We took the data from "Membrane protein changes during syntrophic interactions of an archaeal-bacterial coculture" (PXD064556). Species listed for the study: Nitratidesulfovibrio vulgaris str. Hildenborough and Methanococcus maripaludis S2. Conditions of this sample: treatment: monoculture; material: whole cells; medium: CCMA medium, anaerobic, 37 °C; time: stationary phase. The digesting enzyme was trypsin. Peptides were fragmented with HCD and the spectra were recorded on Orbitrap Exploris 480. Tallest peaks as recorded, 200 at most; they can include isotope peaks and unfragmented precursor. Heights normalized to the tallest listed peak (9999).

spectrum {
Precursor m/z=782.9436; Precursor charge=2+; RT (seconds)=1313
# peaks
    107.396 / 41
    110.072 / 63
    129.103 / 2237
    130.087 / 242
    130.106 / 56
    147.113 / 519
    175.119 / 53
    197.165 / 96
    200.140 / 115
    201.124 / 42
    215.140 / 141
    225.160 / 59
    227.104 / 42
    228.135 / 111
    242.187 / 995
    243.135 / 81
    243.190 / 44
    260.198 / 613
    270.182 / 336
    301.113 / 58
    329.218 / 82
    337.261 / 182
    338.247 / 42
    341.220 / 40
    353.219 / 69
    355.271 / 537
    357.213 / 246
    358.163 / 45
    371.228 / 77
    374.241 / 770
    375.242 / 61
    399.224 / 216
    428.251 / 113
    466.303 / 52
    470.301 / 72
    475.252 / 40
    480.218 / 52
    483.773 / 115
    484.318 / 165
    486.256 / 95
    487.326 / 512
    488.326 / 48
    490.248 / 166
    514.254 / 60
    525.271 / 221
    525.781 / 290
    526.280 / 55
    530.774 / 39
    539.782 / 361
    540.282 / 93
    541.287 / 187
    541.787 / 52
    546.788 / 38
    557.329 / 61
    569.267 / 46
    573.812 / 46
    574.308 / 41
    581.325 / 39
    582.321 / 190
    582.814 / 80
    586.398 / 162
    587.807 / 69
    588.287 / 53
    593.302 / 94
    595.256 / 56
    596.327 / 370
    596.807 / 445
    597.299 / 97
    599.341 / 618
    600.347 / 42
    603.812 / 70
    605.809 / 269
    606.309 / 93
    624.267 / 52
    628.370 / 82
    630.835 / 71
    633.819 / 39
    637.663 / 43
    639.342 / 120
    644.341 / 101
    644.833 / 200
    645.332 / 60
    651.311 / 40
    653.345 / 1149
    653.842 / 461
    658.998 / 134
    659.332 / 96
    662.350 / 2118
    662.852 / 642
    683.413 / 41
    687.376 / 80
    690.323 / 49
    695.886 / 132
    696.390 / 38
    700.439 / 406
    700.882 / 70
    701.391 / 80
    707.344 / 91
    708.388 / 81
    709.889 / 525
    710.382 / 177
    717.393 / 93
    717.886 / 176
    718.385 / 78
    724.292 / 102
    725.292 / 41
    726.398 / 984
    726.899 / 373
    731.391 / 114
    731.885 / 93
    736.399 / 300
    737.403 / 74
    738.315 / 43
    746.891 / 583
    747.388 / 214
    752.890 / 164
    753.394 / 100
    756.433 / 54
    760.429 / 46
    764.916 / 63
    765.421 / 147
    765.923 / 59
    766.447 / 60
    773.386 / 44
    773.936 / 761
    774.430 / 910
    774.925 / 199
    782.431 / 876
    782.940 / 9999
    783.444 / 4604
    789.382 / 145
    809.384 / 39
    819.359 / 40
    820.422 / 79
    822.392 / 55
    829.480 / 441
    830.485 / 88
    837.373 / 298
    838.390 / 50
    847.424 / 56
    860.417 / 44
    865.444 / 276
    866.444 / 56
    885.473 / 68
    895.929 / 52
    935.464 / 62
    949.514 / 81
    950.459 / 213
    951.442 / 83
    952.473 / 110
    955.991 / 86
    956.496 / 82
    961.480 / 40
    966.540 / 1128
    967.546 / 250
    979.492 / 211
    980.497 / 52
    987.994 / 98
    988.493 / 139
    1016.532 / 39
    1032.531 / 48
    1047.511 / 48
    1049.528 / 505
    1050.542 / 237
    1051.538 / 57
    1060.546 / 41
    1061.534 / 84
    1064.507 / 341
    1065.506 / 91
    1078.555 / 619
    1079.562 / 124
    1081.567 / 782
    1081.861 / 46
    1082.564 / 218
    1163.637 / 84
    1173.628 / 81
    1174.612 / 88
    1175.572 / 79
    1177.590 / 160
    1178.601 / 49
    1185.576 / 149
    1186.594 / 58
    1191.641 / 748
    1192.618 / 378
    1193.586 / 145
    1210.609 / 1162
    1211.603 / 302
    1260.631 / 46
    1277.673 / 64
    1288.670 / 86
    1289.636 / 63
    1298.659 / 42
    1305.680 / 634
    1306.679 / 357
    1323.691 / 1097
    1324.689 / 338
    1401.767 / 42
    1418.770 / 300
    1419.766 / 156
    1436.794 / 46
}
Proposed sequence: LKIEDHENVLNLK (secure, 99%)
Modified residues: none
Molecular formula: C69H117N19O22
Precursor error: +6.8 ppm
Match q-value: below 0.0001
Source protein: DNA-directed RNA polymerase subunit Rpo1C (rpo1C, Q6LXI7)
Position in protein: 184-196
Peak assignments: Imm-H 110.072, y(1)-H2O+ 129.103, y(1)-NH3+ 130.087, y(1)-H2O+ 13C 130.106, y(1)+ 147.113, internal-LN-CO 200.140, internal-IE-CO 215.140, b(2)-NH3+ 225.160, internal-LN 228.135, b(2)+ 242.187, internal-IE 243.135, b(2)+ 13C 243.190, y(2)+ 260.198, b(3)-H2O+ 337.261, b(3)-NH3+ 338.247, internal-LNL 341.220, internal-KIE-H2O 353.219, b(3)+ 355.271, y(3)-NH3+ 357.213, internal-IED 358.163, internal-KIE 371.228, y(3)+ 374.241, y(3)+ 13C 375.242, b(4)-H2O+ 466.303, y(4)-NH3+ 470.301, internal-HENV 480.218, y(8)++ 483.773, b(4)+ 484.318, internal-KIED 486.256, y(4)+ 487.326, y(4)+ 13C 488.326, b(8)++ 490.248, b(9)-H2O++ 530.774, b(9)++ 539.782, b(9)++ 13C 540.282, y(9)++ 541.287, y(9)++ 13C 541.787, b(5)-H2O+ 581.325, y(5)+ 586.398, b(10)-NH3++ 587.807, b(10)++ 596.327, y(10)-H2O++ 596.807, y(10)-NH3++ 597.299, b(5)+ 599.341, b(5)+ 13C 600.347, y(10)++ 605.809, y(10)++ 13C 606.309, b(11)-H2O++ 644.341, b(11)-NH3++ 644.833, b(11)-NH3++ 13C 645.332, b(11)++ 653.345, b(11)++ 13C 653.842, y(11)++ 662.350, y(11)++ 13C 662.852, y(6)-NH3+ 683.413, y(6)+ 700.439, b(12)-H2O++ 700.882, b(12)++ 709.889, y(12)-H2O++ 717.393, y(12)-NH3++ 717.886, y(12)-NH3++ 13C 718.385, y(12)++ 726.398, y(12)++ 13C 726.899, b(6)+ 736.399, b(6)+ 13C 737.403, p-H2O++ 773.936, p-NH3++ 774.430, p-NH3++ 13C 774.925, p++ 782.940, p++ 13C 783.444, y(7)+ 829.480, y(7)+ 13C 830.485, b(7)+ 865.444, b(7)+ 13C 866.444, y(8)-NH3+ 949.514, b(8)-H2O+ 961.480, y(8)+ 966.540, y(8)+ 13C 967.546, b(8)+ 979.492, b(8)+ 13C 980.497, b(9)-H2O+ 1060.546, b(9)-NH3+ 1061.534, b(9)+ 1078.555, b(9)+ 13C 1079.562, y(9)+ 1081.567, y(9)+ 13C 1082.564, b(10)-H2O+ 1173.628, b(10)-NH3+ 1174.612, b(10)+ 1191.641, y(10)-NH3+ 1193.586, y(10)+ 1210.609, y(10)+ 13C 1211.603, b(11)+ 1305.680, b(11)+ 13C 1306.679, y(11)+ 1323.691, y(11)+ 13C 1324.689, b(12)+ 1418.770, b(12)+ 13C 1419.766
Another precursor seems to contribute: DSIKIAGAEGQDIPYDKADVNK, charge 3, m/z 783.06; its peaks: y(4)+ 475.252, b(5)+ 557.329, b(6)+ 628.370, b(9)+ 885.473, y(8)+ 952.473, y(9)+ 1049.528, b(12)+ 1185.576, b(13)+ 1298.659